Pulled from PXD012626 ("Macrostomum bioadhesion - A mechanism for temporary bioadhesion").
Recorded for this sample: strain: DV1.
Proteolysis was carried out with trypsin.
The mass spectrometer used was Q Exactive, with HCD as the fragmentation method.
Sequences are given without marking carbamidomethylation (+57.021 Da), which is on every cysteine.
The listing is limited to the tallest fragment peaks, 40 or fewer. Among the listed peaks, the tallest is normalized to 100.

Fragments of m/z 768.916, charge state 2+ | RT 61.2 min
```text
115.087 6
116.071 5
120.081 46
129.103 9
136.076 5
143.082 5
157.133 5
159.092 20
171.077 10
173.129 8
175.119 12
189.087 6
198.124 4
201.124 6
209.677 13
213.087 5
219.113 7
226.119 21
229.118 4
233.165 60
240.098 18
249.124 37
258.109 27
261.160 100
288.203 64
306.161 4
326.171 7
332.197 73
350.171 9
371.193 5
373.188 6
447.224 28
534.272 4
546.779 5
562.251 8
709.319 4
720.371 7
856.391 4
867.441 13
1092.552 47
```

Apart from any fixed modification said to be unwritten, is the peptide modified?
Modifications to report: none.

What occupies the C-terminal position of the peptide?
That is arginine (R).

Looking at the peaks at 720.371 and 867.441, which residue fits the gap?
Difference 147.070, in line with phenylalanine (F) (residue mass 147.068).

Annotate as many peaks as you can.
y1 +R 175.119 | y2 +L 288.203 | y4 +MD 534.272 | y6 +SV 720.371 | y7 +F 867.441 | y9 +PQ 1092.552 | y9^2+ 546.779 | b2 +LF 261.160 | b3 +A 332.197 | a2 233.165 | internal-PQ-CO 198.124 | internal-DL-CO 201.124 | internal-FA 219.113 | internal-PQ 226.119 | internal-DL 229.118 | internal-PQF 373.188 | imm F 120.081

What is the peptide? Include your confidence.
LFALPQFSVMDLR (prob. 99%)

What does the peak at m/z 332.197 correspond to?
The identity of the m/z 332.197 peak is b3: the first 3 residues (LFA), charge 1+.

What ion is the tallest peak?
Peak at m/z 261.160, assigned b2: the first 2 residues (LF), charge 1+.

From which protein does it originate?
SAP domain-containing protein (BOX15_Mlig019578g1, A0A267H987), residues 150 to 162; the same sequence is also encoded elsewhere (other genes: 4).